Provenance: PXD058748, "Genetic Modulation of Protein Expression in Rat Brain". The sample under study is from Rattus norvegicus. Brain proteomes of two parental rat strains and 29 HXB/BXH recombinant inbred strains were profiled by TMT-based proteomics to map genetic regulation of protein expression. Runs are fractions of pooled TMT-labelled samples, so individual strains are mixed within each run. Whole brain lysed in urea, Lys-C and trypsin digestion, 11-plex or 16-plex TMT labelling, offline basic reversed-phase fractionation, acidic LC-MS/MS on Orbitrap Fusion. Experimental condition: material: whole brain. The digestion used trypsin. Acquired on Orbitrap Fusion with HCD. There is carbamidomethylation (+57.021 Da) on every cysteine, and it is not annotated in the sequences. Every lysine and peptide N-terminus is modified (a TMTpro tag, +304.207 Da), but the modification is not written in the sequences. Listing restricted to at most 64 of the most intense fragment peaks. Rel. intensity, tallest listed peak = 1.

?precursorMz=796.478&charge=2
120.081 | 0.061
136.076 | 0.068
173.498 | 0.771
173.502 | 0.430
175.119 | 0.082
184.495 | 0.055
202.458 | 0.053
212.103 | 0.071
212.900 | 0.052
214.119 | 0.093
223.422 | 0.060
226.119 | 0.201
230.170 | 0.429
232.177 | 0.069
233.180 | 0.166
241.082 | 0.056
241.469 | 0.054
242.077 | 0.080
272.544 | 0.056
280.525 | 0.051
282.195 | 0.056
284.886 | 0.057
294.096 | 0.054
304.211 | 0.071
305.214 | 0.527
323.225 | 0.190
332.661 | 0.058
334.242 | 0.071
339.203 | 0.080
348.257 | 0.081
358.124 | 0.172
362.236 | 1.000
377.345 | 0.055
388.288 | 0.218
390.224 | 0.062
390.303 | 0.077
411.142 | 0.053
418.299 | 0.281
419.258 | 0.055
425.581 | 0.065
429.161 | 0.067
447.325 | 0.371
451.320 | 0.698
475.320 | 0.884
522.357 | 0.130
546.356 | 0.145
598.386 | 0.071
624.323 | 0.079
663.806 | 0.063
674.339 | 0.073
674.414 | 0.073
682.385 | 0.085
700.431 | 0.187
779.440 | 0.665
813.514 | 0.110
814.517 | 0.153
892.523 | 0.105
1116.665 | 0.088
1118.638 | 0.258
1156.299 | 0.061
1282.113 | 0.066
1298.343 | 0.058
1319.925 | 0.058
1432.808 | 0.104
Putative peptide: GIPQLPCAK, confident
Elemental formula: C59[13C]14H124N14[15N]4O18S
Matched intensity: 48%
Cleavages seen: 7 of 8
Organism: Rattus norvegicus
Measured neutral mass: 1590.941 Da
Assigned peaks: 226.119 is internal PQ | 305.214 is tag ion | 334.242 is a1+ | 339.203 is internal IPQ | 362.236 is b1+ | 390.224 is y4++ | 447.325 is a2+ | 451.320 is y1+ | 475.320 is b2+ | 522.357 is y2+ | 682.385 is y3+ | 700.431 is b4+ | 779.440 is y4+ | 813.514 is b5+ | 892.523 is y5+